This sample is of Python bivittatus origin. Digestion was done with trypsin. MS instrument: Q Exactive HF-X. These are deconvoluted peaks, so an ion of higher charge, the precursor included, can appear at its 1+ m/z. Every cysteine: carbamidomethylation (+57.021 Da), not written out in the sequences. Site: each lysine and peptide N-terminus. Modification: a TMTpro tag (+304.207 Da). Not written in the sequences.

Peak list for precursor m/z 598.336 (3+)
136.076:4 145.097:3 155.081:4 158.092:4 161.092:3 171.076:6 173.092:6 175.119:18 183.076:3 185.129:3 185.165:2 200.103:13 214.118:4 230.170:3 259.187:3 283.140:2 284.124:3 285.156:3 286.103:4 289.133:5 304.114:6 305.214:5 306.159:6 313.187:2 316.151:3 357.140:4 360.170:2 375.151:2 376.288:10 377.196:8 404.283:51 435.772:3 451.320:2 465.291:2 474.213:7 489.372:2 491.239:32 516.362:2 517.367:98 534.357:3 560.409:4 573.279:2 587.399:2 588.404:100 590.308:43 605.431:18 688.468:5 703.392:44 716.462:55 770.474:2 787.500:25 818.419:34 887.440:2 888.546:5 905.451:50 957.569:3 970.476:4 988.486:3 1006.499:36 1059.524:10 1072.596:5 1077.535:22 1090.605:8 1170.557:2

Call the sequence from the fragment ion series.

The neutral mass calculated from the precursor m/z 598.336 and charge 3+ is 1791.986 Da.

We read the y series from the C-terminus, starting from water plus a proton (19.018):
y1 175.119: +156.101 = R
y2 306.159: +131.040 = M
y3 377.196: +71.037 = A
y4 491.239: +114.043 = N
y5 590.308: +99.069 = V
y6 703.392: +113.084 = L/I
y7 818.419: +115.027 = D
y8 905.451: +87.032 = S
y9 1006.499: +101.048 = T
y10 1077.535: +71.036 = A
Between the last y ion and the whole peptide (MH+): 715.46 = a gap that this step does not resolve

b series, read from the N-terminus, starting from a proton (1.007):
b1 404.283: +403.276 = V with the terminal +304.21
b2 517.367: +113.084 = L/I
b3 588.404: +71.037 = A
b4 716.462: +128.058 = Q
b5 787.500: +71.038 = A
b6 888.546: +101.046 = T
b8 1090.605: +202.059 = a gap consistent with A + M, or D + S

The match is the peptide VLAQATSDLVNAMR. Its calculated mass is 1791.984 Da. Note that the steps do not separate L from I.

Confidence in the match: secure, 99%
Assignments: 145.097 (internal AT-CO); 155.081 (internal AT-H2O); 158.092 (y1-NH3); 173.092 (internal AT); 175.119 (y1); 185.129 (internal LA); 200.103 (internal AQ); 214.118 (internal VN); 285.156 (internal VNA); 286.103 (internal TSD-H2O); 289.133 (y2-NH3); 304.114 (internal TSD); 305.214 (tag ion); 306.159 (y2); 313.187 (internal LAQ); 316.151 (internal SDL); 360.170 (y3-NH3); 375.151 (internal ATSD); 376.288 (a1); 377.196 (y3); 404.283 (b1); 474.213 (y4-NH3); 489.372 (a2); 491.239 (y4); 517.367 (b2); 560.409 (a3); 573.279 (y5-NH3); 588.404 (b3); 590.308 (y5); 688.468 (a4); 703.392 (y6); 716.462 (b4); 770.474 (b5-NH3); 787.500 (b5); 818.419 (y7); 887.440 (y8-H2O); 888.546 (b6); 905.451 (y8); 957.569 (b7-H2O); 988.486 (y9-H2O); 1006.499 (y9); 1059.524 (y10-H2O); 1072.596 (b8-H2O); 1077.535 (y10); 1090.605 (b8)